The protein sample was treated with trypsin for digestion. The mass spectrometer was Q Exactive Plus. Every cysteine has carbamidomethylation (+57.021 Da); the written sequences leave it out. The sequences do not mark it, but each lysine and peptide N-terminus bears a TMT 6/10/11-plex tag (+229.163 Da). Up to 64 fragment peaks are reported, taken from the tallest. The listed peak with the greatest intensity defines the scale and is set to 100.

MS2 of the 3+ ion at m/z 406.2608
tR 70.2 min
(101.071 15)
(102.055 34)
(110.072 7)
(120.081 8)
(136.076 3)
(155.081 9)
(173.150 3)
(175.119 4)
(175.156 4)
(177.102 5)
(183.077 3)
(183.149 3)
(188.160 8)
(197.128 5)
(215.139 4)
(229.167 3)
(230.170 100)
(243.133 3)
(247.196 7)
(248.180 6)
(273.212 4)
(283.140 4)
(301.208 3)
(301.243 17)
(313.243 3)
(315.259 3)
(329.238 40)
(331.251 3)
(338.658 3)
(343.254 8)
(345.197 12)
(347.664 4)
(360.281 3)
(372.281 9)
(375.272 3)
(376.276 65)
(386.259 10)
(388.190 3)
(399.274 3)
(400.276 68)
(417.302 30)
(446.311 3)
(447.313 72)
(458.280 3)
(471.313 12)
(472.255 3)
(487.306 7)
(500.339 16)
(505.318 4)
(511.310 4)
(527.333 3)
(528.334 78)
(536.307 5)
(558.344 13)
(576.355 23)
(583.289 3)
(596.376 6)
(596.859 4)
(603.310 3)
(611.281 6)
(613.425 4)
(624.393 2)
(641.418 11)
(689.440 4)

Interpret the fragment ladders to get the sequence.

Precursor neutral mass is 1215.761 Da (m/z 406.2608, charge state 3+).

The y ladder begins at 19.018 (water plus a proton) and is read from the C-terminus:
y1 376.276: +357.258 = K(+229.16)
y2 447.313: +71.037 = A
y3 576.355: +129.042 = E
y4 689.440: +113.085 = L/I
Between the last y ion and the whole peptide (MH+): 527.33 = a gap (residues unknown)

b series | from N-terminus | start H+ (1.007):
b1 329.238: +328.231 = V with the terminal +229.16
b2 400.276: +71.038 = A
b3 528.334: +128.058 = Q
b4 641.418: +113.084 = L/I
Step from the final b ion to the whole peptide (MH+ - H2O): 557.34 = a gap (residues unknown)

Spectrum assigned to VAQLEAK (calc. 1215.759 Da). These steps cannot tell L from I.

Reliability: confident
Assignments: immonium Q at 101.071; immonium E at 102.055; internal LE-CO at 215.139; intact tag at 230.170; internal LE at 243.133; a(1) at 301.243; b(1) at 329.238; a(2) at 372.281; y(1) at 376.276; b(2) at 400.276; y(2) at 447.313; a(3) at 500.339; b(3)-NH3 at 511.310; b(3) at 528.334; y(3)-H2O at 558.344; y(3) at 576.355; a(4) at 613.425; b(4)-NH3 at 624.393; b(4) at 641.418; y(4) at 689.440